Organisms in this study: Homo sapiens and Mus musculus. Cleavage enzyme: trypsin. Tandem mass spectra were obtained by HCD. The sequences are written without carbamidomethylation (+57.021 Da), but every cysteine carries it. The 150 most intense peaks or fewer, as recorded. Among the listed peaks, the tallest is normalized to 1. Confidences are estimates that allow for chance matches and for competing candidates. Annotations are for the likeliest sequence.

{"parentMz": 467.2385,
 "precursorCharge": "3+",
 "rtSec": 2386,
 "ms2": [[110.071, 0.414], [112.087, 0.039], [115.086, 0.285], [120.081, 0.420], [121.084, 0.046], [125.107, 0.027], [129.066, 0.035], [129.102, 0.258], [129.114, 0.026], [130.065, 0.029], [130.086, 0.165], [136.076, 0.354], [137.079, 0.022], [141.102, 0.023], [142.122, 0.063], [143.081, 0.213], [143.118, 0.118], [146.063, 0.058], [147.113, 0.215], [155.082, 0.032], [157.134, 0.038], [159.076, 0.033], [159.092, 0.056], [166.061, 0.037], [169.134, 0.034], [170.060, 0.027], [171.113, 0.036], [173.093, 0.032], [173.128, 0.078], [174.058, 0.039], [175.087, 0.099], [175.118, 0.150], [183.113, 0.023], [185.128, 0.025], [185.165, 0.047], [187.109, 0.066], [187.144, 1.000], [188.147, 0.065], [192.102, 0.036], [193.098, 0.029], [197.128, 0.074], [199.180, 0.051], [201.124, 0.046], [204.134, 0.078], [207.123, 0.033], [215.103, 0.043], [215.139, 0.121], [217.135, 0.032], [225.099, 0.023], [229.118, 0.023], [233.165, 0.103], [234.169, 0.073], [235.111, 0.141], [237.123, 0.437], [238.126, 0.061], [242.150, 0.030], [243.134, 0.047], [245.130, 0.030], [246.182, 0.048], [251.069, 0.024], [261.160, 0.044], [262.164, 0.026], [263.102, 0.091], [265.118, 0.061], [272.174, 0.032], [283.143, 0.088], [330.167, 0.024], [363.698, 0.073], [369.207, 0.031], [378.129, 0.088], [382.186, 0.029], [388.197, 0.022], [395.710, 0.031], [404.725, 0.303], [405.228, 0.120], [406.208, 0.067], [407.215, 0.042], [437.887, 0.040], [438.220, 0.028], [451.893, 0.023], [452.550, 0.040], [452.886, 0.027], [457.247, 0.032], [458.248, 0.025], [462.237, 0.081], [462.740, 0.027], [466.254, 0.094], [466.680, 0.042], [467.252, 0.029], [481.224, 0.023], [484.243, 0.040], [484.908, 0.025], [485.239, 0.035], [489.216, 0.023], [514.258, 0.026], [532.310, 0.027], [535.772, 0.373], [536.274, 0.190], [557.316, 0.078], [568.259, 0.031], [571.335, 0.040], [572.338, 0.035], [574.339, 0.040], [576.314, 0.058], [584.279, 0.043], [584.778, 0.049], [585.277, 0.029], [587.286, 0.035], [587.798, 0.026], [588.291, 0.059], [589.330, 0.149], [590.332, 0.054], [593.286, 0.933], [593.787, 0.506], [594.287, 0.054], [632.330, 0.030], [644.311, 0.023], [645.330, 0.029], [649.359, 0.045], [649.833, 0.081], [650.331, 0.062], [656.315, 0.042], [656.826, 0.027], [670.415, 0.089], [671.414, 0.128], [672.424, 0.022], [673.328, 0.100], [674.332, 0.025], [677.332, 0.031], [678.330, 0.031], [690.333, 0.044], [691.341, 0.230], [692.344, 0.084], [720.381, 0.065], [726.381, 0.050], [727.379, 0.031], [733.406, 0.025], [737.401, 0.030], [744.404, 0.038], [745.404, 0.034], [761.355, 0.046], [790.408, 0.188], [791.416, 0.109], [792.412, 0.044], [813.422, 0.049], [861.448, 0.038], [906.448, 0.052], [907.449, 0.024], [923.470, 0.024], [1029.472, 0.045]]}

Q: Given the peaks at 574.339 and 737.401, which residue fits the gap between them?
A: The separation is 163.062, consistent with tyrosine (Y) at residue mass 163.063.

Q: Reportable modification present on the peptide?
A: None.

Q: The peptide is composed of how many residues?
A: Length: 12 residues.

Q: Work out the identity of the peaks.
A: y_1 (175.118) | y_5 (574.339) | y_6 (737.401) | y_6++ (369.207) | y_7++ (404.725) | y_8 (923.470) | y_8++ (462.237) | y_9++ (535.772) | y_10++ (593.286) | y_11++ (649.833) | b_2 (215.139) | b_3 (330.167) | y_5-NH3 (557.316) | y_6-NH3 (720.381) | y_8-NH3 (906.448) | y_10-H2O++ (584.279) | y_10-NH3++ (584.778) | b_2-H2O (197.128) | a_2 (187.144) | SV internal (187.109) | ID-CO internal (201.124) | ID internal (229.118) | DF internal (263.102) | DFD internal (378.129) | imm(R-NH3) (112.087) | imm(F) (120.081) | imm(R) (129.114) | imm(Y) (136.076) | imm(F) 13C (121.084) | imm(Y) 13C (137.079) | a_2 13C (188.147) | y_7++ 13C (405.228) | y_8++ 13C (462.740) | y_9++ 13C (536.274) | y_10-NH3++ 13C (585.277) | y_10++ 13C (593.787) | y_10++ 13C2 (594.287) | y_11++ 13C (650.331) | y_8-NH3 13C (907.449)

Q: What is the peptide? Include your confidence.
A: TIDFDAYSVGRR
Match confidence: 0.99

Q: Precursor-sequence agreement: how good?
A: Taking 467.2370 as the calculated m/z, the error equals +3.2 ppm.